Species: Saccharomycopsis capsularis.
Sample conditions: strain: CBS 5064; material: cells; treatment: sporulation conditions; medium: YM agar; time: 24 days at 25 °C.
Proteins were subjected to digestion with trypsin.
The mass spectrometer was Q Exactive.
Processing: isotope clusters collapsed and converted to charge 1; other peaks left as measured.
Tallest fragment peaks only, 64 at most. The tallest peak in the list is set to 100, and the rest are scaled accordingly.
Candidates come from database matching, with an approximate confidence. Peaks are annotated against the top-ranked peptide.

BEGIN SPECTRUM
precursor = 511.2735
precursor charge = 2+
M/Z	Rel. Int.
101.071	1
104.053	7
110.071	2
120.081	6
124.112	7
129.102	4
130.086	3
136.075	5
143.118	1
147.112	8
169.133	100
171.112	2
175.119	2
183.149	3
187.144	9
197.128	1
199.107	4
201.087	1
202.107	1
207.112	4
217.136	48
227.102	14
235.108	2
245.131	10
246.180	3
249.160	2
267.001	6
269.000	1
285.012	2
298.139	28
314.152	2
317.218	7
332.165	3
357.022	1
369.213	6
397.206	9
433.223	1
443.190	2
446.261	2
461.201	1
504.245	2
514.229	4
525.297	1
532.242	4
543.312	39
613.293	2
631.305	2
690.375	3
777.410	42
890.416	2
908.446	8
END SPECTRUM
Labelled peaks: a2 217.14, y7 777.41, y5 543.31, int PEA 298.14, int PE 227.10, b2 245.13, int PEAV 397.21, y1 147.11, y8 908.45, y3 317.22, imm M 104.05, imm F 120.08, int PE-CO 199.11, int SF-CO 207.11, y1-H2O 129.10, y2 246.18, b3 332.17, y6 690.38, y1-NH3 130.09, int SF 235.11, b3-H2O 314.15, y4 446.26, int AV 171.11, y5-H2O 525.30, int AV-CO 143.12, int SFPE 461.20, int EA 201.09
Peptide: LMSFPEAVK (very strong)
Modifications: none
Molecular formula: C47H76N10O13S
Calculated mass: 1020.5314 Da
Precursor mass error: +1.0 ppm
Matched intensity: 61%
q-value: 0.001
Protein: Hsp90 cochaperone (DASC09_022800, A0AAV5QKT6)
Observed mass: 1020.532 Da
Order not shown by the fragments: none